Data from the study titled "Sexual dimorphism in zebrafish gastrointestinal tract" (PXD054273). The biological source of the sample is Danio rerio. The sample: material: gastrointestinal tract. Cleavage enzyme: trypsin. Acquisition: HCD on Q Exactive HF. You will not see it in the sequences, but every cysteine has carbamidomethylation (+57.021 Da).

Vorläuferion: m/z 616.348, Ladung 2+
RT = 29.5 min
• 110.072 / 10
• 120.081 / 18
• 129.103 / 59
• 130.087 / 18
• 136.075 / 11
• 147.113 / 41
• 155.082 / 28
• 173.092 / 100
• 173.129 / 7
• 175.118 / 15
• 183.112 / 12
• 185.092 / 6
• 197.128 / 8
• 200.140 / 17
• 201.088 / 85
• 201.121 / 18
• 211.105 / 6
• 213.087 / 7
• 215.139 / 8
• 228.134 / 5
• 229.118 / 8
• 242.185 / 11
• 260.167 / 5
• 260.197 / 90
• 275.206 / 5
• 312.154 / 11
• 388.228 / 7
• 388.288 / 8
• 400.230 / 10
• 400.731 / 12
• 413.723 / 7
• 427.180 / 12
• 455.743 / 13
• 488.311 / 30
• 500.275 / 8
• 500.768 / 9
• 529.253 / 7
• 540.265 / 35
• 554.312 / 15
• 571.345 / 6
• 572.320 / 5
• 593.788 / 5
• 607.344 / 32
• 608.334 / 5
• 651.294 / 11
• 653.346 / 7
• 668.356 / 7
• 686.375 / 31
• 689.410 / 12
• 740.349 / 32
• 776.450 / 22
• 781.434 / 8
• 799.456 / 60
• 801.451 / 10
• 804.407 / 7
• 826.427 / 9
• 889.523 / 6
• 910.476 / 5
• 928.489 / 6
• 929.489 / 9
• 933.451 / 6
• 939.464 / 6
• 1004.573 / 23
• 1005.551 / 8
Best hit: QVDLSSVDLKK
Confidence: secure
Calculated mass: 1230.6820 Da
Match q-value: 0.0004
From protein: Mesencephalic astrocyte-derived neurotrophic factor precursor (manf, Q08CA7)
Position in protein: 122-132
Neutral mass: 1230.681 Da
Marked peaks: 129.103 [y1-H2O], 130.087 [y1-NH3], 147.113 [y1], 200.140 [a2], 211.105 [b2-NH3], 228.134 [b2], 275.206 [y2], 388.288 [y3], 607.344 [prec-H2O++], 689.410 [y6], 776.450 [y7], 889.523 [y8], 939.464 [b9-H2O], 1004.573 [y9]